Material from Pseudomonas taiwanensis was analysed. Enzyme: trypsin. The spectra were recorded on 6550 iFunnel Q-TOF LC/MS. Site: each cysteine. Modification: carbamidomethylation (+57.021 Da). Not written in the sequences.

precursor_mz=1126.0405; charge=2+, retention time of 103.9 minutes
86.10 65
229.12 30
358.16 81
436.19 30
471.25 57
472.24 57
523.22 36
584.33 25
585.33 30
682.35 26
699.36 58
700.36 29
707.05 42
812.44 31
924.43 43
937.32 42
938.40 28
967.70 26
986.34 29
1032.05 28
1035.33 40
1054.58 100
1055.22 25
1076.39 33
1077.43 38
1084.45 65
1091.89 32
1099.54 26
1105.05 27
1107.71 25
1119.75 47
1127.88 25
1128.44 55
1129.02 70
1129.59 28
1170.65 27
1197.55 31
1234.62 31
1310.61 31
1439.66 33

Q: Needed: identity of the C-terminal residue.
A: It is lysine (K).

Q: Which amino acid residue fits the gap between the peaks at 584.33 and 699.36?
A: The spacing of 115.03 matches aspartate (D), whose residue mass is 115.03.

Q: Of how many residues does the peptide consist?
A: 19 amino acid residues.

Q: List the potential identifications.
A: DIEIIDLELIFADLDSCEK
Confidence: 0.90
Other candidates: nothing close

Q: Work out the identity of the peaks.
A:
- b9, 1054.58
- b3, 358.16
- immonium L/I, 86.10
- y9, 1084.45
- b6, 699.36
- b4, 471.25
- y4, 523.22
- y12, 1439.66
- b7, 812.44
- y11, 1310.61
- y10, 1197.55
- b2, 229.12
- y3, 436.19
- b5, 584.33

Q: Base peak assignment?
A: The ion at m/z 1054.58 is b9, corresponding to the first 9 residues (DIEIIDLEL), charge 1+.

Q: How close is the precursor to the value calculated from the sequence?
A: The expected m/z is 1126.0561, making the error -13.9 ppm.

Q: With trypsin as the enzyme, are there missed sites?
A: Zero missed sites.

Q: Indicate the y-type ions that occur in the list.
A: y3, y4, y9, y10, y11 and y12.